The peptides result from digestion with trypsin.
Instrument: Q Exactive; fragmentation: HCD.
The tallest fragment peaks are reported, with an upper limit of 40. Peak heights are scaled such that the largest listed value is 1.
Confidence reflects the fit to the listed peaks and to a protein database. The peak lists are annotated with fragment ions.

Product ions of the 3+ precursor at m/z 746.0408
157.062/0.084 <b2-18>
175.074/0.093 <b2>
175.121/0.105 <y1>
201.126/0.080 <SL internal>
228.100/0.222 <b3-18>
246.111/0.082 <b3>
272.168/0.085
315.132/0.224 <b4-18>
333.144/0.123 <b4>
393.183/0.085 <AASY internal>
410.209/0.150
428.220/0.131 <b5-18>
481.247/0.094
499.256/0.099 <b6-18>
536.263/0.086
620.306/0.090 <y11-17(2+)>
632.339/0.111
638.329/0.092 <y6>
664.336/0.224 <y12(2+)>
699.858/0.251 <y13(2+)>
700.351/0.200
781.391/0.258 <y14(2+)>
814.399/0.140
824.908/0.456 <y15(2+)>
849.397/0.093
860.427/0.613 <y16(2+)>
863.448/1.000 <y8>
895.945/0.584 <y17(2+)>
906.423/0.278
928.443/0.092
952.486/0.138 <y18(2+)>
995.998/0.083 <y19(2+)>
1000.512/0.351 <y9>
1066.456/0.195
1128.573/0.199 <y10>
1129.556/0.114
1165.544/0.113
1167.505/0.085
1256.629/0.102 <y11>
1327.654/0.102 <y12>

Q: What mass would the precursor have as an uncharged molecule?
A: Take the m/z, subtract 1.00728, multiply what remains by 3, and you get 2235.101 Da.

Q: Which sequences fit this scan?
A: SSASLAASYAAQQHPQAAASYR - 0.99

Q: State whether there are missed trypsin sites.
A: The peptide contains none.